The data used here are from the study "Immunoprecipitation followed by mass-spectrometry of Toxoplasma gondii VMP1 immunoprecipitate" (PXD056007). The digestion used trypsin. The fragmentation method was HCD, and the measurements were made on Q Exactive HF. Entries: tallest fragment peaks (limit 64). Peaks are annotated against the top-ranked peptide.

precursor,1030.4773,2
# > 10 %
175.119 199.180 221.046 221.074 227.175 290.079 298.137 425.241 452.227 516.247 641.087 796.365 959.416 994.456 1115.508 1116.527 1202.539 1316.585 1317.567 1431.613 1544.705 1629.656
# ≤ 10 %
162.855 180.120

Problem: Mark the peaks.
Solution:
175.119  y1
452.227  y4
796.365  y7
959.416  y8
1115.508  y10
1202.539  y11
1316.585  y12
1431.613  y13
1544.705  y14
227.175  b2
516.247  b4
199.180  a2
290.079  internal-EC[Carbamidomethyl]

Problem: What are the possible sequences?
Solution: IIEC[Carbamidomethyl]IDNSGVYTNEYGGR
Posterior probability: 99%
Could also be: none in contention

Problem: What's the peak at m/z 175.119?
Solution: The peak at m/z 175.119 is assigned to y1, which represents the last residue (R), charge 1+.